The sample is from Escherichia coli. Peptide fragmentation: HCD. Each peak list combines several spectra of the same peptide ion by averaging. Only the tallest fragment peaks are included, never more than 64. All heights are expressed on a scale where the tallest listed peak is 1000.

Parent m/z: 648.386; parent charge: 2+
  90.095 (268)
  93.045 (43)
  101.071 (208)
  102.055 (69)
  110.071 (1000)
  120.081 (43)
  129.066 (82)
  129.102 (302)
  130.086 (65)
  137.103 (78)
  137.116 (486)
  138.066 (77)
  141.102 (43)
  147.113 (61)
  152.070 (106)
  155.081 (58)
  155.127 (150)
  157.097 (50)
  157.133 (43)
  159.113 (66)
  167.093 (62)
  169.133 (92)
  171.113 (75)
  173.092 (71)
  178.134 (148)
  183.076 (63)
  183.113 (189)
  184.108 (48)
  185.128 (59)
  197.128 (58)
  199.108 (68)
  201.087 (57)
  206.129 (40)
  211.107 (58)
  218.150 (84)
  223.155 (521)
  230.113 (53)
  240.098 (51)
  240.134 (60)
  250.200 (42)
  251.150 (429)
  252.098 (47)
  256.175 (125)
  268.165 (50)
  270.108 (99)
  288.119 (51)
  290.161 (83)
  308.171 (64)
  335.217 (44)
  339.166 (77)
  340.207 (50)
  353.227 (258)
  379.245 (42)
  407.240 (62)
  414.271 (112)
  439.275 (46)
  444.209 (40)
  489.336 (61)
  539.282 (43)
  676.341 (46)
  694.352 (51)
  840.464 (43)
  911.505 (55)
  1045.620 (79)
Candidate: HLGVEASLK[Label:13C(6)15N(2)]PTK[Label:13C(6)15N(2)]
Assignment confidence: high
Molecular formula: C45[13C]12H98N12[15N]4O17 | Theoretical neutral mass: 1294.7580 Da | Backbone bonds with an ion: 8 of 11 | From protein: L-cystine-binding protein TcyJ (tcyJ, P0AEM9) | Location: 77-88 | Species: Escherichia coli | Residues whose order the peaks leave open: H1-L2, E5-S7
Marked peaks:
110.07  imm H
223.16  a2+
137.12  y1-H2O+
251.15  b2+
129.10  internal-GV-CO
353.23  y3+
155.13  y1+
256.18  y2+
270.11  internal-EAS-H2O
290.16  b3-H2O+
1045.62  y10+
171.11  internal-LG
173.09  internal-EA-CO
102.06  imm E
199.11  internal-PT
308.17  b3+
183.08  internal-EA-H2O
407.24  b4+
489.34  y4+
201.09  internal-EA
694.35  b7+
288.12  internal-EAS
157.10  internal-GV
676.34  b7-H2O+
335.22  y3-H2O+
250.20  internal-LK[Label:13C(6)15N(2)]
379.25  a4+